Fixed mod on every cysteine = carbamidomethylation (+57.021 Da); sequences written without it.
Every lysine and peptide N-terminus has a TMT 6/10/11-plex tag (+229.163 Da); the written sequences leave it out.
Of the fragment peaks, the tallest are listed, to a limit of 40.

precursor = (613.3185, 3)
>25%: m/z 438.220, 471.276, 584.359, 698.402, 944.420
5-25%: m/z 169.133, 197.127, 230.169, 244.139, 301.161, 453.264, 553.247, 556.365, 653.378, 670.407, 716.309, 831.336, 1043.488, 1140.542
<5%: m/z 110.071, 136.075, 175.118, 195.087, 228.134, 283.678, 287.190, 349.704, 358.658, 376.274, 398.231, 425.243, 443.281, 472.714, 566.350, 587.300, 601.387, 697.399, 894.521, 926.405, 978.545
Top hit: GPSLNPVLDYDHGS[Dehydrated]R
Probability: 90%
PTMs: dehydration on S14; Chemical formula: C78[13C]4H125N22[15N]O25; Calculated mass: 1836.9322 Da; Neutral mass: 1836.934 Da
Fragment matches: y1 175.118, y2 244.139, y3 301.161, y4 438.220, y5 553.247, y6 716.309, y6^2+ 358.658, y7 831.336, y8 944.420, y8^2+ 472.714, y9 1043.488, y10 1140.542, b1 287.190, b3 471.276, b4 584.359, b5 698.402, b7 894.521, y8-H2O 926.405, b3-H2O 453.264, b4-H2O 566.350, a3 443.281, a4 556.365, a5 670.407, internal-PV-CO 169.133, internal-HG 195.087, internal-PV 197.127, internal-LN 228.134, imm H 110.071, imm Y 136.075, tag ion 230.169

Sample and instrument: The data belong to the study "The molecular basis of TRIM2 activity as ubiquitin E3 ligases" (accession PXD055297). The study covers Homo sapiens and Mus musculus. Sample conditions: method: TMT isobaric labelling, high pH reversed-phase fractionation, nanoLC-MS/MS DDA; fraction: fraction 10. Digestion was done with trypsin. Ions fragmented via HCD.